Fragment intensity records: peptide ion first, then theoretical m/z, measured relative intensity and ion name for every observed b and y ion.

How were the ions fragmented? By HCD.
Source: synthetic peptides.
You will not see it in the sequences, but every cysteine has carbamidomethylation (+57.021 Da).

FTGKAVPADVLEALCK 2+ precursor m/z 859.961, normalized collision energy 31
- 147.113(3) <y1>
- 249.123(6) <b2>
- 306.145(1) <b3>
- 307.143(15) <y2>
- 420.228(6) <y3>
- 434.240(13) <b4>
- 444.235(1) <b9++>
- 491.265(13) <y4>
- 493.769(3) <b10++>
- 505.277(27) <b5>
- 550.311(2) <b11++>
- 558.292(1) <y10++>
- 604.345(46) <b6>
- 607.826(1) <y11++>
- 614.832(3) <b12++>
- 620.307(7) <y5>
- 650.351(2) <b13++>
- 701.398(1) <b7>
- 707.392(3) <y13++>
- 733.391(6) <y6>
- 735.903(3) <y14++>
- 772.435(1) <b8>
- 786.427(2) <y15++>
- 832.460(6) <y7>
- 887.462(3) <b9>
- 947.487(4) <y8>
- 986.531(4) <b10>
- 1018.524(3) <y9>
- 1099.615(1) <b11>
- 1115.577(100) <y10>
- 1214.645(15) <y11>
- 1228.657(1) <b12>
- 1285.682(16) <y12>
- 1299.694(2) <b13>
- 1412.778(2) <b14>
- 1413.777(1) <y13>
- 1470.798(2) <y14>

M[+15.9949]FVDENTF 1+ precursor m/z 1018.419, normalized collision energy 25
- 295.111(70) <b2>
- 381.177(7) <y3>
- 394.180(100) <b3>
- 509.206(57) <b4>
- 510.219(4) <y4>
- 625.246(9) <y5>
- 638.249(57) <b5>
- 724.315(18) <y6>
- 752.292(36) <b6>
- 853.340(46) <b7>
- 871.383(2) <y7>

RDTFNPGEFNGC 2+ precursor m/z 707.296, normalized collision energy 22
- 179.048(13) <y1>
- 236.070(25) <y2>
- 272.135(1) <b2>
- 350.113(12) <y3>
- 373.183(2) <b3>
- 394.688(1) <b7++>
- 459.209(2) <b8++>
- 497.181(17) <y4>
- 520.251(15) <b4>
- 532.743(2) <b9++>
- 589.765(1) <b10++>
- 618.276(10) <b11++>
- 626.224(2) <y5>
- 634.294(100) <b5>
- 683.245(2) <y6>
- 731.347(4) <b6>
- 780.298(68) <y7>
- 788.369(6) <b7>
- 894.341(9) <y8>
- 917.411(42) <b8>
- 1041.409(1) <y9>
- 1064.480(18) <b9>
- 1178.522(19) <b10>
- 1235.544(8) <b11>

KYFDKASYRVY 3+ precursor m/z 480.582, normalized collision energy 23
- 182.081(4) <y1>
- 281.150(1) <y2>
- 292.166(2) <b2>
- 341.682(1) <b5++>
- 344.177(1) <y5++>
- 377.200(9) <b6++>
- 379.695(6) <y6++>
- 420.716(2) <b7++>
- 437.251(3) <y3>
- 439.234(2) <b3>
- 443.743(9) <y7++>
- 501.256(5) <y8++>
- 554.261(9) <b4>
- 574.790(36) <y9++>
- 580.298(2) <b9++>
- 600.314(11) <y4>
- 629.833(3) <b10++>
- 656.322(100) <y10++>
- 682.356(9) <b5>
- 687.346(33) <y5>
- 758.383(17) <y6>
- 886.478(1) <y7>
- 1001.505(2) <y8>

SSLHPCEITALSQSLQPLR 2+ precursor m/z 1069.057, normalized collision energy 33
- 175.119(7) <y1>
- 385.256(16) <y3>
- 425.214(100) <b4>
- 513.314(4) <y4>
- 713.430(4) <y6>
- 811.340(7) <b7>
- 856.954(17) <y15++>
- 924.424(11) <b8>
- 925.459(19) <b17++>
- 925.483(19) <y16++>
- 928.521(25) <y8>
- 1041.605(17) <y9>
- 1112.642(20) <y10>
- 1209.593(4) <b11>
- 1213.690(25) <y11>
- 1326.774(15) <y12>
- 1455.817(5) <y13>
- 1615.847(4) <y14>
- 1712.900(43) <y15>

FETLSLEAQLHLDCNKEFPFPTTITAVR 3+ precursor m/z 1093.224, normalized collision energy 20
- 175.119(4) <y1>
- 277.118(6) <b2>
- 378.166(7) <b3>
- 446.272(2) <y4>
- 491.250(4) <b4>
- 551.816(6) <y10++>
- 578.282(4) <b5>
- 625.351(6) <y11++>
- 691.366(3) <b6>
- 753.919(3) <y13++>
- 810.941(3) <y14++>
- 820.409(5) <b7>
- 858.504(27) <y8>
- 890.956(14) <y15++>
- 891.446(23) <b8>
- 948.470(10) <y16++>
- 950.467(13) <b16++>
- 1005.012(9) <y17++>
- 1014.988(32) <b17++>
- 1019.504(5) <b9>
- 1073.541(29) <y18++>
- 1088.523(100) <b18++>
- 1102.625(67) <y10>
- 1130.083(8) <y19++>
- 1132.589(6) <b10>
- 1137.049(5) <b19++>
- 1194.112(8) <y20++>
- 1229.631(18) <y21++>
- 1249.694(18) <y11>
- 1269.647(4) <b11>
- 1294.152(18) <y22++>
- 1350.694(10) <y23++>
- 1378.737(8) <y12>
- 1382.731(3) <b12>
- 1394.210(15) <y24++>
- 1450.752(2) <y25++>
- 1497.758(4) <b13>
- 1502.742(4) <b26++>

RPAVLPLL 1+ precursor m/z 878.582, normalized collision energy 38
- 254.161(75) <b2>
- 325.198(48) <b3>
- 342.239(90) <y3>
- 455.323(55) <y4>
- 537.351(100) <b5>
- 747.488(82) <b7>

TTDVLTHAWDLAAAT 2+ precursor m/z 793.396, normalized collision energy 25
- 120.066(13) <y1>
- 191.103(32) <y2>
- 203.103(5) <b2>
- 262.140(11) <y3>
- 318.130(8) <b3>
- 333.177(10) <y4>
- 417.198(6) <b4>
- 446.261(2) <y5>
- 513.256(1) <b9++>
- 530.282(3) <b5>
- 561.288(2) <y6>
- 570.770(26) <b10++>
- 627.312(51) <b11++>
- 631.330(2) <b6>
- 634.835(1) <y12++>
- 662.830(100) <b12++>
- 698.349(74) <b13++>
- 733.867(24) <b14++>
- 768.389(5) <b7>
- 839.426(9) <b8>
- 955.463(1) <y9>
- 1025.505(12) <b9>
- 1056.511(2) <y10>
- 1140.532(29) <b10>
- 1169.595(1) <y11>
- 1253.616(26) <b11>
- 1324.653(39) <b12>
- 1383.690(1) <y13>
- 1395.690(28) <b13>
- 1466.727(2) <b14>

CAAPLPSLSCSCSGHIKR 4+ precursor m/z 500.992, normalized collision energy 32
- 175.119(30) <y1>
- 232.075(16) <b2>
- 303.112(57) <b3>
- 303.214(13) <y2>
- 400.165(24) <b4>
- 416.298(9) <y3>
- 429.224(13) <y7++>
- 472.740(33) <y8++>
- 496.906(26) <y13+++>
- 513.249(61) <b5>
- 552.755(49) <y9++>
- 553.357(6) <y4>
- 596.271(100) <y10++>
- 610.378(11) <y5>
- 652.814(30) <y11++>
- 696.330(38) <y12++>
- 697.334(13) <b7>
- 744.856(23) <y13++>
- 857.441(19) <y7>
- 944.473(25) <y8>
- 1104.504(5) <y9>